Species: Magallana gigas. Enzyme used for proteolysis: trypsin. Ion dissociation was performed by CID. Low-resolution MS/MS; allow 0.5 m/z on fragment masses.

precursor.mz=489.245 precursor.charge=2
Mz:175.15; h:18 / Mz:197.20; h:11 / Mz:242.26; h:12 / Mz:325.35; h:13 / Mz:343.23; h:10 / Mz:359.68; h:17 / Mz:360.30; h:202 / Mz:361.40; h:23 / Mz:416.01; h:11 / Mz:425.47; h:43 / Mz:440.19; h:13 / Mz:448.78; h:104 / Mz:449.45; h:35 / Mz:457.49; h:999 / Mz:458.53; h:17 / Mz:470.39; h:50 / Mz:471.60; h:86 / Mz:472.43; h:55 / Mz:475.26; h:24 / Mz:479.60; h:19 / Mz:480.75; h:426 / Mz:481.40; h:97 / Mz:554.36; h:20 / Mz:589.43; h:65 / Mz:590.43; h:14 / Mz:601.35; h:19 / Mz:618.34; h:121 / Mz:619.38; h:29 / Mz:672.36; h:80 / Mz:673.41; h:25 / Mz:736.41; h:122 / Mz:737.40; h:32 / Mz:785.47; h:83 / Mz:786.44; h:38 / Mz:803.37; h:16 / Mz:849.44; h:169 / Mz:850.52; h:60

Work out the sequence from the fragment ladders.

For the precursor at m/z 489.245 in charge state 2+, the neutral mass is 976.475 Da.

For the y series, read from the C-terminus and start from water plus a proton (19.018):
y1 175.15: +156.13 = R
y3 360.30: +185.15 = a gap that fits A + N, or G + K/Q (order open)
y4 475.26: +114.96 = D
y5 589.43: +114.17 = N
y6 736.41: +146.98 = perhaps F, or M(+15.99)
y7 849.44: +113.03 = L/I
Delta mass, final y ion to intact peptide (MH+): 128.04 = K/Q

In the b series, reading runs from the N-terminus and begins at a proton (1.007):
b2 242.26: +241.25 = a gap that fits K/Q + L/I (order open)
b? 618.34: +376.08 = a gap (residues unknown)
Gap between the last b ion and the whole peptide (MH+, less water): 341.13 = a gap (residues unknown)

From these steps alone: (K/Q)L[146.98 Da]ND[185.15 Da]R. Any L could be I.

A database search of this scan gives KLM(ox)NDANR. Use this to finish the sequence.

The gap of 146.98 is M(ox), calculated 147.035.
The gap of 185.15 is AN, calculated 185.080.
The whole peptide comes to 976.476 Da, against 976.475 measured.

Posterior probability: 99%
Assigned peaks: 175.15 -> y1, 360.30 -> y3, 475.26 -> y4, 589.43 -> y5, 736.41 -> y6, 849.44 -> y7, 425.47 -> y7(2+), 242.26 -> b2, 618.34 -> b5, 672.36 -> b6-NH3, 785.47 -> b7-H2O, 590.43 -> y5 isotope, 619.38 -> b5 isotope, 673.41 -> b6-NH3 isotope, 737.40 -> y6 isotope, 850.52 -> y7 isotope